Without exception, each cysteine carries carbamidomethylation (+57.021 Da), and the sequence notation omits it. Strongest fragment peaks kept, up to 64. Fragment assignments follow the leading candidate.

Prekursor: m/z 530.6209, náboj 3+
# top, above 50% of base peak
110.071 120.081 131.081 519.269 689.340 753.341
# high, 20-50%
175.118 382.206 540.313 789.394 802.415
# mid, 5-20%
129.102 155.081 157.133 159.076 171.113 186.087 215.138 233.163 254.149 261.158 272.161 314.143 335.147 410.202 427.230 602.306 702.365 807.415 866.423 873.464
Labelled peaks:
689.34 → y6-CH4SO
519.27 → y4
753.34 → y6
540.31 → b6
175.12 → y1
427.23 → b5
873.46 → y8-CH4SO
410.20 → b5-NH3
866.42 → y7
314.14 → GANA internal
171.11 → b2
335.15 → y2
272.16 → AIS internal
254.15 → AIS-H2O internal
602.31 → y5-CH4SO
Putative IDs:
* LGANAILAISM[Oxidation]AICR | secure, 99%
Molecular formula: C67H120N20O20S2 | Explained intensity: 45% | Species: Plasmodium berghei | Observed mass: 1588.841 Da | Order not fixed by the main ion series: L1-G2, A3-A5, L7-A8, S10-M11, A12-I13

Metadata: The peptides come from proteins digested with trypsin. Mass spectrometer: Q Exactive Plus.